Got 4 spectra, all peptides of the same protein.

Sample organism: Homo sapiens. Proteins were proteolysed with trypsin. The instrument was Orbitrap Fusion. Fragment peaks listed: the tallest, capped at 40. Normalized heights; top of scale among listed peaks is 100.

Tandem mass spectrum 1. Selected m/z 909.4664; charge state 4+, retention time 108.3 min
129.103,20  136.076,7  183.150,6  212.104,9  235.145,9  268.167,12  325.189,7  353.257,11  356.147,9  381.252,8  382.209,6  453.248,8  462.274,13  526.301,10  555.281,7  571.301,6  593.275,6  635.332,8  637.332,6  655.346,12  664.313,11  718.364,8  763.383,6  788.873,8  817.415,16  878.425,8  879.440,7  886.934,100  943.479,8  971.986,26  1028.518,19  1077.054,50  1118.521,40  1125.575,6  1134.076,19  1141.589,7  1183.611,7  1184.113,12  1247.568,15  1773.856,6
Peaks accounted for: y5 at 593.28, y6 +A at 664.31, y7 +V at 763.38, y10 +PEE at 1118.52, y11 +E at 1247.57, y14++ +NSK at 788.87, y16++ +PV at 886.93, y17++ +I at 943.48, y18++ +G at 971.99, y20++ +PL at 1077.05, y21++ +N at 1134.08, y22++ +V at 1183.61, b4 at 462.27, b7 +PEE at 817.42, b9 +PN at 1028.52, b10 +I at 1141.59, b10++ at 571.30, b11++ +Q at 635.33, y16-NH3++ at 878.43, a2 at 235.15, int PN at 212.10, int PLG at 268.17, int PNI at 325.19, int PEE at 356.15, int PLGI at 381.25, int NPLG at 382.21, int PNIQ at 453.25, int PVNSK at 526.30, int PVNSKE at 655.35, imm Y at 136.08, y22++ isotope at 1184.11
Proposed peptide: VYKAPEEPNIQVNPLGIPVNSKEPEEVATC(cm)VGR
Estimated probability: 99%

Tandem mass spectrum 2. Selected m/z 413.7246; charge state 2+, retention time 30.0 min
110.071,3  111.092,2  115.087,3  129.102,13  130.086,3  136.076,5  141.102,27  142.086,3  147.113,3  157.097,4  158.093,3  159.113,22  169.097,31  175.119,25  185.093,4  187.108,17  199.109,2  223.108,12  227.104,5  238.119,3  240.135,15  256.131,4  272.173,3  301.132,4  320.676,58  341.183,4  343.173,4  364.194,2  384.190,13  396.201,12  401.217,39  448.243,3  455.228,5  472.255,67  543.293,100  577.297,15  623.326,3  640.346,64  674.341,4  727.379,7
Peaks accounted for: y1 +R at 175.12, y3 +PE at 401.22, y4 +A at 472.26, y5 +A at 543.29, y6 +P at 640.35, y6++ at 320.68, y7 +S at 727.38, y7++ at 364.19, b2 +VS at 187.11, y1-NH3 at 158.09, y3-NH3 at 384.19, y4-NH3 at 455.23, b2-H2O at 169.10, a2 at 159.11, int SP-CO at 157.10, int SP at 185.09, int PE-CO at 199.11, int PE at 227.10, int SPA-H2O at 238.12, int PAA at 240.14, int SPA at 256.13
Proposed peptide: VSPAAPER
Estimated probability: 99%

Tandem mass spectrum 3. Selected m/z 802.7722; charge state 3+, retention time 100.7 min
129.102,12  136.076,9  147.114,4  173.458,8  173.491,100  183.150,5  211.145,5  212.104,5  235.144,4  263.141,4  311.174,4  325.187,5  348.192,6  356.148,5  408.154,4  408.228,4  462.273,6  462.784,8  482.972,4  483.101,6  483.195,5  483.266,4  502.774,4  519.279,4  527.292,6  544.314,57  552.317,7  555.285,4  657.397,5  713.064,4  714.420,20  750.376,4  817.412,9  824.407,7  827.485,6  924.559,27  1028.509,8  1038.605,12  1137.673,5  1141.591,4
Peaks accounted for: y1 +K at 147.11, y3 +NS at 348.19, y5 +PV at 544.31, y6 +I at 657.40, y7 +G at 714.42, y9 +PL at 924.56, y9++ at 462.78, y10 +N at 1038.61, y11 +V at 1137.67, b2 +VY at 263.14, b4 +KA at 462.27, b7 +PEE at 817.41, b9 +PN at 1028.51, b10 +I at 1141.59, y1-H2O at 129.10, y5-NH3 at 527.29, a2 at 235.14, int PL-CO at 183.15, int PL at 211.15, int PN at 212.10, int VNP at 311.17, int PNI at 325.19, int PEE at 356.15, int PNIQV at 552.32, imm Y at 136.08
Proposed peptide: VYKAPEEPNIQVNPLGIPVNSK
Estimated probability: 99%

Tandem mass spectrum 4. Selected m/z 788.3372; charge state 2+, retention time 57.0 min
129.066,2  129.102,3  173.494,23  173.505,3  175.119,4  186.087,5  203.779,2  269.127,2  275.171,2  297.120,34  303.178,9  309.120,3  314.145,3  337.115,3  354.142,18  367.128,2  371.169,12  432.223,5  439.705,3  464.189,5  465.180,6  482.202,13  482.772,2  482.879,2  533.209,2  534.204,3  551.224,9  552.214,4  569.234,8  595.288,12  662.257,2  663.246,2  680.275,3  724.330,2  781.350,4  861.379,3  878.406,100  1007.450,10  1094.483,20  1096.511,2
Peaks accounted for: y1 +R at 175.12, y2 +Q at 303.18, y3 +E at 432.22, y4 +Y at 595.29, y5 +E at 724.33, y6 +G at 781.35, y7 +P at 878.41, y7++ at 439.71, y8 +E at 1007.45, y9 +S at 1094.48, b3 +(pyro)-QGQ at 297.12, b4 +G at 354.14, b5 +Q at 482.20, b6 +S at 569.23, y7-NH3 at 861.38, b4-NH3 at 337.12, b5-H2O at 464.19, b5-NH3 at 465.18, b6-H2O at 551.22, b6-NH3 at 552.21, b7-H2O at 680.28, a3 at 269.13, int GQ at 186.09, int QGQ at 314.15, int GQGQ at 371.17
Proposed peptide: (pyro)-QGQGQSEPGEYEQR
Estimated probability: 99%

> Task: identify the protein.
Cell surface glycoprotein MUC18 (MCAM, P43121).

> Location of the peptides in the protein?
QGQGQSEPGEYEQR (78-91), VYKAPEEPNIQVNPLGIPVNSK (132-153), VYKAPEEPNIQVNPLGIPVNSKEPEEVATCVGR (132-164), VSPAAPER (348-355).

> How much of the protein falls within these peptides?
55 of 646 residues; coverage 9%.